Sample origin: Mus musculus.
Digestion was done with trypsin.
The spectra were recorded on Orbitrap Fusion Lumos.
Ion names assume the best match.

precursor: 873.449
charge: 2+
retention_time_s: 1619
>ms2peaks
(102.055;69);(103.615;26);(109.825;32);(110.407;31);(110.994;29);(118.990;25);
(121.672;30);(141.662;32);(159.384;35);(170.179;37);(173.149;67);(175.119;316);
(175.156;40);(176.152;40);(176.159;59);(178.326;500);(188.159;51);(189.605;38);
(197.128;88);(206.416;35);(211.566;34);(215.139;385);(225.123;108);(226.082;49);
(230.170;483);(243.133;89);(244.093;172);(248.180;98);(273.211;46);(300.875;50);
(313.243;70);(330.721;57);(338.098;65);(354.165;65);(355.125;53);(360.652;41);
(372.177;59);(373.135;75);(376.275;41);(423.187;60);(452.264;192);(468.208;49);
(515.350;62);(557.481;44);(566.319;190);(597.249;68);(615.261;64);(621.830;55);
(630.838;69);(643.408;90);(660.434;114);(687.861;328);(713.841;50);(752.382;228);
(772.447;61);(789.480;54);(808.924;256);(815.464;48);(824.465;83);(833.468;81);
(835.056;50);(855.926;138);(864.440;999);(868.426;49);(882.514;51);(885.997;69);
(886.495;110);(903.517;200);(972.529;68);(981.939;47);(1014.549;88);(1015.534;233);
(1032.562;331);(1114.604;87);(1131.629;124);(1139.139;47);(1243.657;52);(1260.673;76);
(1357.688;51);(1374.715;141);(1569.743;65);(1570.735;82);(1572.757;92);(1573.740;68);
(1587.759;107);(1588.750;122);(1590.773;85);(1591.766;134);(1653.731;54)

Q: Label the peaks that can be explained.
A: precursor-H2O++ (864.440), cleaved tag (230.170), a2 (215.139), y6 (1032.562), y9++ (687.861), y1 (175.119), y11++ (808.924), y6-NH3 (1015.534), y10++ (752.382), y5 (903.517), y7++ (566.319), int. EN (244.093), y9 (1374.715), y7 (1131.629), y3 (660.434), y5-NH3 (886.495), b2-H2O (225.123), y3-NH3 (643.408), b2 (243.133), y6-H2O (1014.549), y7-NH3 (1114.604), y8 (1260.673), int. ENE (373.135), y8++ (630.838), a1 (102.055), b5-H2O (597.249), b3-H2O (354.165), b5 (615.261), y2-NH3 (515.350), y4-NH3 (772.447), b3 (372.177), y8-H2O++ (621.830), y4 (789.480), int. ENE-H2O (355.125), y8-NH3 (1243.657), y9-NH3 (1357.688), b4-H2O (468.208), int. EN-H2O (226.082)

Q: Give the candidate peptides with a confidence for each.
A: ELENEVENEQK[TMT6plex]R - firm

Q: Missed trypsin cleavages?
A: Yes, 1: after K11.

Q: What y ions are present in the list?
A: y1, y3, y4, y5, y6, y7, y8, y9, y10 and y11.